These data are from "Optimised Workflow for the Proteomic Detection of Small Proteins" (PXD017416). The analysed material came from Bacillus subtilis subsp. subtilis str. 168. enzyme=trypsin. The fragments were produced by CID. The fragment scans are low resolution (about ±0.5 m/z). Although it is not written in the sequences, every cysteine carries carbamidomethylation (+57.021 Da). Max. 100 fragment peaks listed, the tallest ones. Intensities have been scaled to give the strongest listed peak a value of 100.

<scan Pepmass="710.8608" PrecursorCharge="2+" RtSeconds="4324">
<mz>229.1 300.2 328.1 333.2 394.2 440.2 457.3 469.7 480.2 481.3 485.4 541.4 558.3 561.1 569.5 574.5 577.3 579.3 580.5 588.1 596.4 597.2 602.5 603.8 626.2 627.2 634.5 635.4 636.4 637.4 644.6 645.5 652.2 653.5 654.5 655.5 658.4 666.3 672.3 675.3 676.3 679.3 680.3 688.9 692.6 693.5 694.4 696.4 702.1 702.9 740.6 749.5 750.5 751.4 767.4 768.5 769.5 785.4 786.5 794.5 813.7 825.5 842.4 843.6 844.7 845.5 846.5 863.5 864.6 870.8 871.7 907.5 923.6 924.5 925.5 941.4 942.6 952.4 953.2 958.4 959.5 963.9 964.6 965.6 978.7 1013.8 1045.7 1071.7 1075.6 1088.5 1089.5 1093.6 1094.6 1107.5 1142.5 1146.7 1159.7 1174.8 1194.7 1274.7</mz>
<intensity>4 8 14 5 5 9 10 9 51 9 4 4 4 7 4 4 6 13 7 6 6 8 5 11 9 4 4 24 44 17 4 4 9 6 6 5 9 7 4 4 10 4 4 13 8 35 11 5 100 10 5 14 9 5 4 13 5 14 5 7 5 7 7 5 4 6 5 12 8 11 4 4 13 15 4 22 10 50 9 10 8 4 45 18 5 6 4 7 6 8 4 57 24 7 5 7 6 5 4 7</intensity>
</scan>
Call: GGNVETNIGVFADK
P(correct): 90%
Modifications: none
Formula: C61H97N17O22
Monoisotopic mass: 1419.6994 Da
Matched intensity: 56%
Bond coverage: 11 of 13
Source protein: ABC transporter permease YtrF (ytrF, O35005)
Protein positions: 245-258
Taxon: Bacillus subtilis
Precursor neutral mass: 1419.707 Da
Residues whose order the peaks leave open: G1-N3
Fragment annotation:
b3 229.1
a4 300.2
b4 328.1
y3 333.2
b5-NH3 440.2
b5 457.3
y4 480.2
y4 isotope 481.3
b6 558.3
y5 579.3
y6 636.4
y6 isotope 637.4
b7 672.3
precursor-H2O²⁺ 702.1
y7 749.5
b8-H2O 767.4
b8-NH3 768.5
b8-NH3 isotope 769.5
b8 785.4
b8 isotope 786.5
b9-NH3 825.5
b9 842.4
b9 isotope 843.6
y8-H2O 845.5
y8 863.5
y8 isotope 864.6
b10-NH3 924.5
b10-NH3 isotope 925.5
b10 941.4
b10 isotope 942.6
y9 964.6
y9 isotope 965.6
y10-H2O 1075.6
b11 1088.5
b11 isotope 1089.5
y10 1093.6
y10 isotope 1094.6
b12-NH3 1142.5
b12 1159.7
b13 1274.7